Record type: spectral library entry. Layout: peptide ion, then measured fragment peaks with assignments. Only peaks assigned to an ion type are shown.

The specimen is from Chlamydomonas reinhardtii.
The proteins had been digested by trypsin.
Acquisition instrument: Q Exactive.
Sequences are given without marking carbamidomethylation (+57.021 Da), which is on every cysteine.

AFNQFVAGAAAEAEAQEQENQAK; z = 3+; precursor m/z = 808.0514
• 333.1620: 36.17 = b3
• 390.1770: 22.09 = internal FNQ
• 461.2200: 33.97 = b4
• 572.2630: 24.03 = y5-NH3
• 589.2930: 100.00 = y5
• 608.2930: 33.97 = b5
• 687.8060: 27.62 = y12++
• 689.3430: 23.20 = b6-H2O
• 699.3460: 33.15 = y6-H2O
• 707.3480: 87.82 = b6
• 717.3530: 34.25 = y6
• 906.4510: 32.88 = b9
• 957.4240: 53.29 = y8-NH3
• 974.4490: 33.97 = y8
• 1045.4950: 84.80 = y9
• 1245.5620: 32.60 = y11
• 1357.5950: 56.92 = y12-NH3
Match confidence: confident

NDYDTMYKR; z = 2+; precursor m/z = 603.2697
• 449.2520: 20.78 = y3-NH3
• 479.7210: 17.57 = y7-H2O++
• 490.1600: 14.54 = b4-H2O
• 508.1670: 13.74 = b4
• 537.2340: 18.38 = y8-H2O++
• 546.2500: 35.47 = y8++
• 591.2010: 15.66 = b5-H2O
• 594.7500: 35.00 = p-NH3++
• 597.3200: 18.54 = y4
• 698.3700: 100.00 = y5
• 723.2240: 10.39 = b6-NH3
• 796.3710: 9.74 = y6-NH3
• 813.4010: 63.13 = y6
• 959.4410: 7.83 = y7-NH3
• 976.4620: 62.79 = y7
Match confidence: confident

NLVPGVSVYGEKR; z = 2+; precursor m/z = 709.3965
• 415.2290: 25.66 = y3-NH3
• 489.2790: 22.39 = y4
• 537.2850: 26.51 = y10-H2O++
• 634.3220: 18.91 = y5-H2O
• 652.3370: 16.74 = y5
• 838.4410: 28.91 = y7
• 937.5080: 40.65 = y8
• 994.5200: 15.22 = y9
• 995.5320: 16.74 = y9 13C
• 1091.5880: 100.00 = y10
Match confidence: confident